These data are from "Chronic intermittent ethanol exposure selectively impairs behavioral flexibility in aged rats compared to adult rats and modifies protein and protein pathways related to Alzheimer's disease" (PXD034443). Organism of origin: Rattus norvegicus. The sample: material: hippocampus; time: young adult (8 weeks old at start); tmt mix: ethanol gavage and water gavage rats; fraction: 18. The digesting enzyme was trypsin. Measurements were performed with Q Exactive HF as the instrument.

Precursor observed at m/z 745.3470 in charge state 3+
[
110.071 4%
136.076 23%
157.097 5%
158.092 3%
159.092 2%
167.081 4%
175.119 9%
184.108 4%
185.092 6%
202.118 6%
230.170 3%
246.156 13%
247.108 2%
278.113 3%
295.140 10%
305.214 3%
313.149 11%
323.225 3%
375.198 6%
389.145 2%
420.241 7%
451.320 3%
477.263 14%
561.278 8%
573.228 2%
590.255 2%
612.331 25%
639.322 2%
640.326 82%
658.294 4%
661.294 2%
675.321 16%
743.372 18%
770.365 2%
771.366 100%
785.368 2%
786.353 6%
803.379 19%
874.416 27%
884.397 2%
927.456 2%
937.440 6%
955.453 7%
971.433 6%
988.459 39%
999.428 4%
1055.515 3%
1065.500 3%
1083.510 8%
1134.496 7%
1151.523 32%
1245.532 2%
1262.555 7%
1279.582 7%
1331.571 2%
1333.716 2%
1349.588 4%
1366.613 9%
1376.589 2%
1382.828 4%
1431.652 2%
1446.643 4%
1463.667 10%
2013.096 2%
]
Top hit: [TMTpro]-DGYMPSQYNAQNWEAR, probability 0.99
Modifications: a TMTpro tag on the N-terminus
Theoretical neutral mass: 2233.0183 Da
Intensity explained: 91%
Cleavages seen: 15 of 15
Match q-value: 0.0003
Species: Rattus norvegicus
Order taken from the database: none
Peak assignments:
[
110.071 4% ?
136.076 23% immonium Y
157.097 5% int(PS-CO)
158.092 3% y1-NH3
159.092 2% immonium W
167.081 4% int(PS-H2O)
175.119 9% y1
184.108 4% ?
185.092 6% int(PS)
202.118 6% ?
230.170 3% ?
246.156 13% y2
247.108 2% ?
278.113 3% int(YN)
295.140 10% int(PSQ-H2O)
305.214 3% cleaved tag
313.149 11% int(PSQ)
323.225 3% ?
375.198 6% y3
389.145 2% ?
420.241 7% b1
451.320 3% ?
477.263 14% b2
561.278 8% y4
573.228 2% ?
590.255 2% int(PSQYN)
612.331 25% a3
639.322 2% ?
640.326 82% b3
658.294 4% y5-NH3
661.294 2% int(PSQYNA)
675.321 16% y5
743.372 18% a4
770.365 2% ?
771.366 100% b4
785.368 2% y6-H2O
786.353 6% y6-NH3
803.379 19% y6
874.416 27% y7
884.397 2% ?
927.456 2% a6
937.440 6% b6-H2O
955.453 7% b6
971.433 6% y8-NH3
988.459 39% y8
999.428 4% ?
1055.515 3% a7
1065.500 3% b7-H2O
1083.510 8% b7
1134.496 7% y9-NH3
1151.523 32% y9
1245.532 2% ?
1262.555 7% y10-NH3
1279.582 7% y10
1331.571 2% ?
1333.716 2% ?
1349.588 4% y11-NH3
1366.613 9% y11
1376.589 2% ?
1382.828 4% ?
1431.652 2% b10
1446.643 4% y12-NH3
1463.667 10% y12
2013.096 2% ?
]